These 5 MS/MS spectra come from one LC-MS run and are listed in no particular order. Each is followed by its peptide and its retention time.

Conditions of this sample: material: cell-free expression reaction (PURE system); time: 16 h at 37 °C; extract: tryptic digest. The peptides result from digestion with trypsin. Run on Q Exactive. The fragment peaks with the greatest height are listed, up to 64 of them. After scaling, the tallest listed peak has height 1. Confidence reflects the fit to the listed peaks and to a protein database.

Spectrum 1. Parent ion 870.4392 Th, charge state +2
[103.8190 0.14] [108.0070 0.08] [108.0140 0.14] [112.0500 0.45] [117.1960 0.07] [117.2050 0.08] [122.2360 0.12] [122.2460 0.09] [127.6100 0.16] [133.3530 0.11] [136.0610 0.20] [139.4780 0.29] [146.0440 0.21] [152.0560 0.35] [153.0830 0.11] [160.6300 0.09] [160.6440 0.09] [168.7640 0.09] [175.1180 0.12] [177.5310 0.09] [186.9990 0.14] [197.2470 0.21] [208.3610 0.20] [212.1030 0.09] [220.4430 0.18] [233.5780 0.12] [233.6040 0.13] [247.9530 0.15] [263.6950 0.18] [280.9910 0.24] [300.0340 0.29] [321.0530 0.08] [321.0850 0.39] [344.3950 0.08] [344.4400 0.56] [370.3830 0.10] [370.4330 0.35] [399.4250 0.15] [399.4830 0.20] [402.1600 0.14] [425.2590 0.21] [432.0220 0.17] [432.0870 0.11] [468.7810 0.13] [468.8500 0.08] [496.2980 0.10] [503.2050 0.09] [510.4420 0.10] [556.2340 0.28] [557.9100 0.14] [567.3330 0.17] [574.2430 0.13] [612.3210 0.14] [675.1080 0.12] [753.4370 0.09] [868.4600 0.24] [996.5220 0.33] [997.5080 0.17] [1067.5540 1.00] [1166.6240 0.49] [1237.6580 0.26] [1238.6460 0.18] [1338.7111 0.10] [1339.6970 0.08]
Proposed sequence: SGEQTAVAQDSVAAHLR
Probability correct: 99%
Runners-up: none in contention
Identified fragments: y10 1067.5540; y11 1166.6240; y9 996.5220; b6-H2O 556.2340; y12 1237.6580; y8 868.4600; y3 425.2590; y5 567.3330; b4 402.1600; b6 574.2430; y1 175.1180; y4 496.2980; y13 1338.7111; b5 503.2050; y7 753.4370
RT: 64.3 min

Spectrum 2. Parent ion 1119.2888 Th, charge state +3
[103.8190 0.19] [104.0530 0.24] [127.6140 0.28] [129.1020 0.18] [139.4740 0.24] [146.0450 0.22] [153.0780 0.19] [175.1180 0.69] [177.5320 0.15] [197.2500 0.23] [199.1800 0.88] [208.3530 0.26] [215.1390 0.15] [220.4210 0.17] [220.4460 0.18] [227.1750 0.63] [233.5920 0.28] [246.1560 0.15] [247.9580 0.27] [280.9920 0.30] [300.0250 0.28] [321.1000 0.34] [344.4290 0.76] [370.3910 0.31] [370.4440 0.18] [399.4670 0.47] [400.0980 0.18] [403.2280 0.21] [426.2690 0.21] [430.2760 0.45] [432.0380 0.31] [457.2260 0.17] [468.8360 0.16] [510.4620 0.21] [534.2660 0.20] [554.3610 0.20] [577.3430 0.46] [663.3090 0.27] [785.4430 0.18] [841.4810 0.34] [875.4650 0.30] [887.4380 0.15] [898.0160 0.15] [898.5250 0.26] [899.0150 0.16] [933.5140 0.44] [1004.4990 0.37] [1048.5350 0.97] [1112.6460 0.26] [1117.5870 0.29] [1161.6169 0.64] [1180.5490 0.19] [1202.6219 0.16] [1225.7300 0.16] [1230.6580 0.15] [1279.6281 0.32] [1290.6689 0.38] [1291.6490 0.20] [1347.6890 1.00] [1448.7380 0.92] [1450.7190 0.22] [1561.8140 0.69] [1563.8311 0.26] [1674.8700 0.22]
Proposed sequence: LLAQKLKDMALEDVLIITGELDENLFLAAR
Probability correct: 99%
Runners-up: none in contention
Identified fragments: y12 1347.6890; y9 1048.5350; y13 1448.7380; a2 199.1800; y14 1561.8140; y1 175.1180; y10 1161.6169; b2 227.1750; y5 577.3430; y4 430.2760; y8 933.5140; y11 1290.6689; b15²⁺ 841.4810; b16²⁺ isotope 898.5250; b10 1112.6460; imm. M 104.0530; b4 426.2690; b5 554.3610; int LEDV 457.2260; b11 1225.7300; b16²⁺ 898.0160; int IT 215.1390; y2 246.1560
RT: 123.3 min

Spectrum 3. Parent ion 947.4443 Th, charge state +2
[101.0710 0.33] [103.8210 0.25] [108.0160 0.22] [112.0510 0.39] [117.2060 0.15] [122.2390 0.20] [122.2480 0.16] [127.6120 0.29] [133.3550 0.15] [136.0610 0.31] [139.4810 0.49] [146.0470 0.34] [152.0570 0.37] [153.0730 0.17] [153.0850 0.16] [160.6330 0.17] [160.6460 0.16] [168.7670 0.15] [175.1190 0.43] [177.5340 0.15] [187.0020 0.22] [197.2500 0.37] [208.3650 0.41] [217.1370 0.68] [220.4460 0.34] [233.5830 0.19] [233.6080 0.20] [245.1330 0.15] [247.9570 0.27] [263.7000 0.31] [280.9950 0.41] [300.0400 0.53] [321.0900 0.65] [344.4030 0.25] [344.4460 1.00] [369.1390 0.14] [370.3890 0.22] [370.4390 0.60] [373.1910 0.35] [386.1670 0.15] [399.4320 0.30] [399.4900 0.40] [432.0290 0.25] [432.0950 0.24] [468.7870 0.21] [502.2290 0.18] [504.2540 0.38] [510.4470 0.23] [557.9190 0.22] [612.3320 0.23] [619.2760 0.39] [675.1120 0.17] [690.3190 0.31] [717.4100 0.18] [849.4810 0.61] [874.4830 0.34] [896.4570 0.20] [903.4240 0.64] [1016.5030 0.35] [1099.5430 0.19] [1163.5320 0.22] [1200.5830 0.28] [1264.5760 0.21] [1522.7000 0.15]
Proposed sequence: MIQEQTM[+15.9949]LNVADNSGAR
Probability correct: 99%
Runners-up: none in contention
Identified fragments: a2 217.1370; y9 903.4240; y1 175.1190; y6 619.2760; y5 504.2540; y10 1016.5030; b3 373.1910; imm. Q 101.0710; y7 690.3190; y11 1163.5320; y12 1264.5760; y11-CH4SO 1099.5430; b4 502.2290; int QEQ 386.1670; b2 245.1330
RT: 65.3 min

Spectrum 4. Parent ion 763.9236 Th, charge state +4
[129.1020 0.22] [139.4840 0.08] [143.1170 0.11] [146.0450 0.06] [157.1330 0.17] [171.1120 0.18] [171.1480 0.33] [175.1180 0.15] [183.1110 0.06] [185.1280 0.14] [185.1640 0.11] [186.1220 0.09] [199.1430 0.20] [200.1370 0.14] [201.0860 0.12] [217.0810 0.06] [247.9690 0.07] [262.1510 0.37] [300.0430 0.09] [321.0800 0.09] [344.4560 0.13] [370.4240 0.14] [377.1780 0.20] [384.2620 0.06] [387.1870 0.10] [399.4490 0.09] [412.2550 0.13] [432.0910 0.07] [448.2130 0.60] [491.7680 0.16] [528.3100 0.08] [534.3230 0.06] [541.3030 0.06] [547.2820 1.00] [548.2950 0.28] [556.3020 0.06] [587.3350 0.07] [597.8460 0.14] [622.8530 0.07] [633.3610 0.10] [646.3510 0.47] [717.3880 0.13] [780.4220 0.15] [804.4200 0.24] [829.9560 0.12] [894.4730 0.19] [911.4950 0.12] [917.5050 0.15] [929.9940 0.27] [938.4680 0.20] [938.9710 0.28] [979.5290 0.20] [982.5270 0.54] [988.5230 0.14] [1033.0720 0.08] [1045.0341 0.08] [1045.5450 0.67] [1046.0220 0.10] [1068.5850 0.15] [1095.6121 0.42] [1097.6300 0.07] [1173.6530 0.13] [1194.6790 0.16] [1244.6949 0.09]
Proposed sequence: ALNLQDKQAIVAEVSEVAKGALSAVVADSR
Probability correct: 99%
Runners-up: none in contention
Identified fragments: y5 547.2820; y4 448.2130; b9 982.5270; y6 646.3510; b10 1095.6121; y2 262.1510; int VV-CO 171.1480; y19²⁺ 929.9940; y8 804.4200; y3 377.1780; y20²⁺ 979.5290; int VV 199.1430; y18²⁺ 894.4730; int VA 171.1120; a2 157.1330; b9²⁺ 491.7680; b11 1194.6790; y16²⁺ 780.4220; y9 917.5050; y1 175.1180; b21²⁺ 1068.5850; b2 185.1280; b11²⁺ 597.8460; int AK 200.1370; y12 1173.6530; b4 412.2550; y7 717.3880; b8 911.4950; int AE 201.0860; y17²⁺ 829.9560; int VA-CO 143.1170; int AEVS 387.1870; b12²⁺ 633.3610; int KG 186.1220; y13 1244.6949; b20²⁺ 1033.0720; y12²⁺ 587.3350; y13²⁺ 622.8530; int SE 217.0810; a4 384.2620
RT: 119.6 min

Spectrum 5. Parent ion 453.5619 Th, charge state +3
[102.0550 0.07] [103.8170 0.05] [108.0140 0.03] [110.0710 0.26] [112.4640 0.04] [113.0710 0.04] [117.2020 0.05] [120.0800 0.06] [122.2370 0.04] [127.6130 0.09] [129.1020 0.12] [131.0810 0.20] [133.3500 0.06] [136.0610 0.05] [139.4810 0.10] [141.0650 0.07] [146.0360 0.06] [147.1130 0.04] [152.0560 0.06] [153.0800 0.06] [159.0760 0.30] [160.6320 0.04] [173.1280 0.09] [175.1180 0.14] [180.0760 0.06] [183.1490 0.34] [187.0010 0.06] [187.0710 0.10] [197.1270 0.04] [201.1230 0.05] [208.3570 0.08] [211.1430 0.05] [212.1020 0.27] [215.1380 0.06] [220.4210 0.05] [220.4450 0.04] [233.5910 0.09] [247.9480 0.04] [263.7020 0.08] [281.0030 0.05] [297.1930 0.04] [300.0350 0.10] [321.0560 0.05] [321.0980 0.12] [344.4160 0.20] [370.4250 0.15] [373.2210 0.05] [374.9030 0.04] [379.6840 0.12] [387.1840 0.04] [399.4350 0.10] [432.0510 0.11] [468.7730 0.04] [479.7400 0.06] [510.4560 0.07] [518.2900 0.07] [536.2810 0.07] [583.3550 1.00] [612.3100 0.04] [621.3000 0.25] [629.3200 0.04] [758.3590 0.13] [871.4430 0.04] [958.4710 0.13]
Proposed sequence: TGELSIHCTELR
Probability correct: 99%
Runners-up: none in contention
Identified fragments: b2 159.0760; imm. H 110.0710; y5 621.3000; a2 131.0810; y1 175.1180; y8 958.4710; y6 758.3590; y6²⁺ 379.6840; y9²⁺ 536.2810; imm. E 102.0550; y4 518.2900; b2-H2O 141.0650; y8²⁺ 479.7400; y11²⁺ 629.3200; int GELS 387.1840; y7 871.4430
RT: 73.0 min